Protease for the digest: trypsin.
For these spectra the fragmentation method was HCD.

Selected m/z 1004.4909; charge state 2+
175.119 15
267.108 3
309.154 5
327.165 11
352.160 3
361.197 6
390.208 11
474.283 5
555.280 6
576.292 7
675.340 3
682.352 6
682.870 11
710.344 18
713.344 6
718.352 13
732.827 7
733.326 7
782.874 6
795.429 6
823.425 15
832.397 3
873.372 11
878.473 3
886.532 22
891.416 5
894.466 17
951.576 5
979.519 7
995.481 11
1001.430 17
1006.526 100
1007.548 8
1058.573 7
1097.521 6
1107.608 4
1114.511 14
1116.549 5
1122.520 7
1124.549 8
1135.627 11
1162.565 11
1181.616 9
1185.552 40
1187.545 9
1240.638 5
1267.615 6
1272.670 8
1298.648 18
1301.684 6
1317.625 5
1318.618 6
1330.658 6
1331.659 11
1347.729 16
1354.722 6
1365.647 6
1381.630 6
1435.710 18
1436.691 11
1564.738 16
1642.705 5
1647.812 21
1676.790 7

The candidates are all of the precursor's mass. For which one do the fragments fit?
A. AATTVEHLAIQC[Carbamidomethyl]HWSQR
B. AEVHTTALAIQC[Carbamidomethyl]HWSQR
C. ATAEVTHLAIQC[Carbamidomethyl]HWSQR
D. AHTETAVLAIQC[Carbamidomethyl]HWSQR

Option: A; peptide: AATTVEHLAIQC[Carbamidomethyl]HWSQR. Series b and y, matched ions: 18 for A, 14 for B, 16 for C and 14 for D.

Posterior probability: 0.99
What each peak is:
y1 175.119
internal EH 267.108
b4-H2O 327.165
y3 390.208
b6-H2O 555.280
y4 576.292
a7 682.352
b7 710.344
y5 713.344
y11 2+ 718.352
y12 2+ 782.874
a8 795.429
b8 823.425
y13 2+ 832.397
y6 873.372
b9 894.466
precursor-H2O 2+ 995.481
y7 1001.430
b10 1007.548
y8 1114.511
y9 1185.552
y10 1298.648
y11 1435.710
y12 1564.738